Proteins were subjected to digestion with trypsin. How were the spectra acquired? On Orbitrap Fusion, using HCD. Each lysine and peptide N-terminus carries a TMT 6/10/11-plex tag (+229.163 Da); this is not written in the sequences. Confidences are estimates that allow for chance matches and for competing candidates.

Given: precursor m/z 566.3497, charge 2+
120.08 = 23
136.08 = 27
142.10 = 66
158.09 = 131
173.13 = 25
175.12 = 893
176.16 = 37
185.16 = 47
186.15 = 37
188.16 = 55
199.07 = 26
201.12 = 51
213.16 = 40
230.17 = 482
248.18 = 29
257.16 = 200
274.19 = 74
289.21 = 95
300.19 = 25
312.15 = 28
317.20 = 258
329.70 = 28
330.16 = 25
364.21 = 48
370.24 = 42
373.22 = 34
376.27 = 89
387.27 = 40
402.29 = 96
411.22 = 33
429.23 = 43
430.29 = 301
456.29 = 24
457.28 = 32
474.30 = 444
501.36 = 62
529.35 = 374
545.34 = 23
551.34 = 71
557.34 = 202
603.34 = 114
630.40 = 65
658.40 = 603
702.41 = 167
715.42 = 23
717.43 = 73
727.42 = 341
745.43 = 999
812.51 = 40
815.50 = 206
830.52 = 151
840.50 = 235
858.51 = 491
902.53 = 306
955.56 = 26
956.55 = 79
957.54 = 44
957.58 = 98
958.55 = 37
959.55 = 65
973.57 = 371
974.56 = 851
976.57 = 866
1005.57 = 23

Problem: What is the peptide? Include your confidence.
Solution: SLVESLVR, probability 99%

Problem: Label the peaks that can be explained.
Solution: 158.09 [y1-NH3] | 173.13 [internal-SL-CO] | 175.12 [y1] | 185.16 [internal-LV-CO] | 201.12 [internal-SL] | 213.16 [internal-LV] | 230.17 [whole tag] | 257.16 [y2-NH3] | 274.19 [y2] | 289.21 [a1] | 300.19 [internal-SLV] | 312.15 [internal-ESL-H2O] | 317.20 [b1] | 330.16 [internal-ESL] | 370.24 [y3-NH3] | 387.27 [y3] | 402.29 [a2] | 429.23 [internal-LVES] | 430.29 [b2] | 456.29 [y4-H2O] | 457.28 [y4-NH3] | 474.30 [y4] | 501.36 [a3] | 529.35 [b3] | 557.34 [parent-H2O 2+] | 603.34 [y5] | 630.40 [a4] | 658.40 [b4] | 702.41 [y6] | 717.43 [a5] | 727.42 [b5-H2O] | 745.43 [b5] | 815.50 [y7] | 830.52 [a6] | 840.50 [b6-H2O] | 858.51 [b6] | 957.58 [b7]

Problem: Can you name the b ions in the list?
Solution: b1, b2, b3, b4, b5, b6 and b7.